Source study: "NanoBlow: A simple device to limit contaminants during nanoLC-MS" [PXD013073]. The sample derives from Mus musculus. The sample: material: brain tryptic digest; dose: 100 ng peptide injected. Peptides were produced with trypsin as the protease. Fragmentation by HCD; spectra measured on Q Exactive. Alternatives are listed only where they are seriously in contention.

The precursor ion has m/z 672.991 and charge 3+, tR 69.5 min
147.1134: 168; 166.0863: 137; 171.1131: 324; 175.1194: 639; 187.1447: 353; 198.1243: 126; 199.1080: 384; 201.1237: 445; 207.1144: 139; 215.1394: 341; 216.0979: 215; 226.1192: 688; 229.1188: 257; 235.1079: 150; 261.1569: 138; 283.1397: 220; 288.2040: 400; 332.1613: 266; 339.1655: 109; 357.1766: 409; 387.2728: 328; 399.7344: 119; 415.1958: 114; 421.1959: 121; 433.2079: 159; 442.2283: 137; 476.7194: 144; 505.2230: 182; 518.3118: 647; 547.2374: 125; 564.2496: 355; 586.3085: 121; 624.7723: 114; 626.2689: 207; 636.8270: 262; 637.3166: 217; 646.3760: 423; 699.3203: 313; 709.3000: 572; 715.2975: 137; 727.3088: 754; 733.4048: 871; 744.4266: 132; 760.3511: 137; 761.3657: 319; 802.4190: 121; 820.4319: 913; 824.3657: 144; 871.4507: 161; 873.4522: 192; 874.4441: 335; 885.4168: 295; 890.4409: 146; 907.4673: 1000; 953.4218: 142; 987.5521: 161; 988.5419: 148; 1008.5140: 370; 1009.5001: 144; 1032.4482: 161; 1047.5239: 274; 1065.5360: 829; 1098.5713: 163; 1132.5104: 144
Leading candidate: TPSFMYPQGTSSSQMVLR (almost certain)
Modified residues: none
Formula: C87H137N23O28S2
Theoretical neutral mass: 2015.9445 Da
Bonds covered: 15 of 17
Protein match: Neurofascin (Nfasc, Q810U3)
Explained peaks: 171.1131: a2, 175.1194: y1, 198.1243: internal-PQ-CO, 199.1080: b2, 207.1144: internal-SF-CO, 216.0979: internal-SQ, 226.1192: internal-PQ, 235.1079: internal-SF, 283.1397: internal-PQG, 288.2040: y2, 332.1613: internal-PSF, 387.2728: y3, 415.1958: b4-H2O, 433.2079: b4, 518.3118: y4, 564.2496: b5, 626.2689: internal-PSFMY, 636.8270: y12-H2O(2+), 637.3166: y12-NH3(2+), 646.3760: y5, 699.3203: a6, 709.3000: b6-H2O, 727.3088: b6, 733.4048: y6, 802.4190: y7-H2O, 820.4319: y7, 824.3657: b7, 890.4409: y8-NH3, 907.4673: y8, 1008.5140: y9, 1047.5239: y10-H2O, 1065.5360: y10